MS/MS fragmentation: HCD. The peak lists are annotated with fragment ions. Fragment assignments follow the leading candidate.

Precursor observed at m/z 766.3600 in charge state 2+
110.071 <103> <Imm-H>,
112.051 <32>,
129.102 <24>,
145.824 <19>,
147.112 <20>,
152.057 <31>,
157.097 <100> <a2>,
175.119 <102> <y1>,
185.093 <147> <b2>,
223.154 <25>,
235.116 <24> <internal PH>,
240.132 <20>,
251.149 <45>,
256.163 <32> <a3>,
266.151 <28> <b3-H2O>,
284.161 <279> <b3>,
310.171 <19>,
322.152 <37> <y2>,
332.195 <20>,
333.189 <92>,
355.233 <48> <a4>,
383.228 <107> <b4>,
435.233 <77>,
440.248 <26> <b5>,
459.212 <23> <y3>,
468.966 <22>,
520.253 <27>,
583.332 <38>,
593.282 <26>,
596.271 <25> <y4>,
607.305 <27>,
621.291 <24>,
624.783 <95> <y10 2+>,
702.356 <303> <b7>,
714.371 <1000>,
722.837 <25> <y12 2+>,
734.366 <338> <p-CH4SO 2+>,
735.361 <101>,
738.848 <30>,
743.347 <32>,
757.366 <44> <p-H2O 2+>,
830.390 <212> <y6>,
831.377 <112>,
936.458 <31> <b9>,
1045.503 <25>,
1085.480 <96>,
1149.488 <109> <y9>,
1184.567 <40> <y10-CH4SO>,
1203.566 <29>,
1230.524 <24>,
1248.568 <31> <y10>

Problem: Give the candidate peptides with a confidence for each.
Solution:
  SPVVGFDPHHHM[+15.9949]R - 0.90

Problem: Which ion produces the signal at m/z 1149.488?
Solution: The m/z 1149.488 peak is y9, meaning the last 9 residues (GFDPHHHMR), charge 1+.

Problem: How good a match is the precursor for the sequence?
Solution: With a calculated m/z of 766.3648, the error comes to -6.2 ppm.